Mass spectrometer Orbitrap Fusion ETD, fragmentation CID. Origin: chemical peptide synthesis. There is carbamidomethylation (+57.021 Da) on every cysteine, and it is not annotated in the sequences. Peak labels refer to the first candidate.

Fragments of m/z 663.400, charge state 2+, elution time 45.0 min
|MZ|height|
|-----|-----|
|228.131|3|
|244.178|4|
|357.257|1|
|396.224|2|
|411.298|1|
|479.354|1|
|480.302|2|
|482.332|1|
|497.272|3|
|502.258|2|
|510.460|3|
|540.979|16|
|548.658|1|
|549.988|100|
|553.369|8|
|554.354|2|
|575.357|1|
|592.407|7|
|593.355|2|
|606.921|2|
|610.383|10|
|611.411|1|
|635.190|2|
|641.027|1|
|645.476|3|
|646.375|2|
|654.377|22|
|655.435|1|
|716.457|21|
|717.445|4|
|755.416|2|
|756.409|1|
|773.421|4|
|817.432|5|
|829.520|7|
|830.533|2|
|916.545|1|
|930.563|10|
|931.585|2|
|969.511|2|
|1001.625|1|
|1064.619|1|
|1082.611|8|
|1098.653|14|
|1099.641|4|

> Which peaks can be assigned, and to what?
654.377 precursor-H2O 2+; 1098.653 y10; 930.563 y8; 1082.611 b10; 553.369 y5; 829.520 y7; 1099.641 y10 13C; 773.421 b7; 228.131 b2; 497.272 b5; 396.224 b4; 830.533 y7 13C; 755.416 b7-H2O; 1001.625 y9; 1064.619 b10-H2O; 357.257 y3; 756.409 b7-NH3

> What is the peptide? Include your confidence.
LNPATIYPVLPK [near certain]

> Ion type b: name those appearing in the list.
b2, b4, b5, b7 and b10.

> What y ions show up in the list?
y3, y5, y7, y8, y9 and y10.

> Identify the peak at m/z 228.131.
Ion: b2. m/z: 228.131. Corresponds to the first 2 residues (LN), charge 1+.